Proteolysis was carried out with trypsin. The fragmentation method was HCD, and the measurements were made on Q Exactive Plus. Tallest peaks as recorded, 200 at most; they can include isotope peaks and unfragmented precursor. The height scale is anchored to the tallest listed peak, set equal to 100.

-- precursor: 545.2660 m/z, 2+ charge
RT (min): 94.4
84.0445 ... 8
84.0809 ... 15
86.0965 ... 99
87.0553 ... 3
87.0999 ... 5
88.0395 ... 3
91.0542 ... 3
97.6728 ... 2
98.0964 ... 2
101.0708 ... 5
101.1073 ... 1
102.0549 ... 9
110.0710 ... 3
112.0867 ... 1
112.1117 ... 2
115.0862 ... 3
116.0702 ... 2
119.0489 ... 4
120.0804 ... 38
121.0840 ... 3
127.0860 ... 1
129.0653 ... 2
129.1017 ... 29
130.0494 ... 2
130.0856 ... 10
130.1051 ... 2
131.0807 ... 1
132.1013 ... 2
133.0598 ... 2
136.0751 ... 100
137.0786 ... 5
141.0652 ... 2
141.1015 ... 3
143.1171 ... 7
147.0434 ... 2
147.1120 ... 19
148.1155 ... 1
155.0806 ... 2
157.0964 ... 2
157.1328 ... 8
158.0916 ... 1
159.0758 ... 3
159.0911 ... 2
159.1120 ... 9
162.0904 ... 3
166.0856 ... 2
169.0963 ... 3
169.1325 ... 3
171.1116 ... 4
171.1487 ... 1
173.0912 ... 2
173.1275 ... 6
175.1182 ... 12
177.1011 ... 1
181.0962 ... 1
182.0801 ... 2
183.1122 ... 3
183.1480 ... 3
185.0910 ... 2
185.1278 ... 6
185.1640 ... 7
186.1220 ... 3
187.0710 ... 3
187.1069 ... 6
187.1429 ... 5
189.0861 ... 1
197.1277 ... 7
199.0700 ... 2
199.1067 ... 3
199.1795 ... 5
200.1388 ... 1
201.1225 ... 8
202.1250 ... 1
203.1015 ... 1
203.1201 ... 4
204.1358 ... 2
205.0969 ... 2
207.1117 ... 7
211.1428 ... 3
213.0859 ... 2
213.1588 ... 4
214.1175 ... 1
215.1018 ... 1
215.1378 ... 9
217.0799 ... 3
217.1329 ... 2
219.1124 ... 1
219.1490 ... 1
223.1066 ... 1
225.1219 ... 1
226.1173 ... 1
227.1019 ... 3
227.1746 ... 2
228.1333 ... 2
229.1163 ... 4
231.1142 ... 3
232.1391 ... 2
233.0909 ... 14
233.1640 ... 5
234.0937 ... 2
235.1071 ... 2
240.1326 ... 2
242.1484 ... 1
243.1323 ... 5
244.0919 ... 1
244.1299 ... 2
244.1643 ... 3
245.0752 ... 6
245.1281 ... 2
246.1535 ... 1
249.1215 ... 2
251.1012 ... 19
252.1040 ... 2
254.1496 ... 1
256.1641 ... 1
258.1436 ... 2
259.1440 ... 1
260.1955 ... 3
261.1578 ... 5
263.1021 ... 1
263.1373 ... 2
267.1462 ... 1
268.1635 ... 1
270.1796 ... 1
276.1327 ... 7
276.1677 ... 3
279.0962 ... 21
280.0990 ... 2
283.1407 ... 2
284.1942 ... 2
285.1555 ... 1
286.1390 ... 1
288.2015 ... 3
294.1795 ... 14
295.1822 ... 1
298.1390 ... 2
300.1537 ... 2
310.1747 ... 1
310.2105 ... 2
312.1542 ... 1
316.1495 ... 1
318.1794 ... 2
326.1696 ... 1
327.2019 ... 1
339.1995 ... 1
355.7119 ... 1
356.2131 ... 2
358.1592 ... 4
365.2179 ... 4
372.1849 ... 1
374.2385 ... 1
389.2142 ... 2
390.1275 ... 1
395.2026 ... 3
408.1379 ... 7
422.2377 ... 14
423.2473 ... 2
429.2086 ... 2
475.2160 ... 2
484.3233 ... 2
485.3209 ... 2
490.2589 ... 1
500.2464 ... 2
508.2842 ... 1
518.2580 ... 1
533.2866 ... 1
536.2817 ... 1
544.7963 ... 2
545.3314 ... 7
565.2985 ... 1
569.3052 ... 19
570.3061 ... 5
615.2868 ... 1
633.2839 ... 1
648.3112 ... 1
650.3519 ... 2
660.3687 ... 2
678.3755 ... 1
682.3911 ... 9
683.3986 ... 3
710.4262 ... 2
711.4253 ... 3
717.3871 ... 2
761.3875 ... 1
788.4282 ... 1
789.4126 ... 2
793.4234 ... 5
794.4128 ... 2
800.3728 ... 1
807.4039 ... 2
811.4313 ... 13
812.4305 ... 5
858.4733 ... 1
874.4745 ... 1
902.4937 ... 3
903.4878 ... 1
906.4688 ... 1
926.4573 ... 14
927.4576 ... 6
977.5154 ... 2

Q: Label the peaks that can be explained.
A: 147.11 y1 +K | 294.18 y2 +F | 365.22 y3 +A | 422.24 y4 +G | 569.31 y5 +F | 285.16 y5^2 | 682.39 y6 +L | 811.43 y7 +E | 926.46 y8 +N[Deamidated] | 279.10 b2 +YN[Deamidated] | 408.14 b3 +E | 129.10 y1-H2O | 130.09 y1-NH3 | 276.17 y2-H2O | 793.42 y7-H2O | 390.13 b3-H2O | 251.10 a2 | 101.07 int GA-CO | 129.07 int GA | 177.10 int FG-CO | 205.10 int FG | 215.14 int EL-CO | 217.08 int N[Deamidated]E-CO | 219.11 int AF | 225.12 int EL-H2O | 233.16 int LF-CO | 243.13 int EL | 245.08 int N[Deamidated]E | 261.16 int LF | 276.13 int FGA | 318.18 int LFG | 358.16 int N[Deamidated]EL | 389.21 int LFGA | 84.04 immonium E-H2O | 84.08 immonium K-NH3 | 86.10 immonium L/I | 101.11 immonium K | 102.05 immonium E | 120.08 immonium F | 136.08 immonium Y | 87.10 immonium L/I iso1 | 121.08 immonium F iso1 | 130.11 y1-H2O iso1 | 137.08 immonium Y iso1 | 148.12 y1 iso1 | 252.10 a2 iso1 | 280.10 b2 iso1 | 295.18 y2 iso1 | 570.31 y5 iso1 | 683.40 y6 iso1 | 812.43 y7 iso1 | 927.46 y8 iso1

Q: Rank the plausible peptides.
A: YN[Deamidated]ELFGAFK
Est. probability: 99%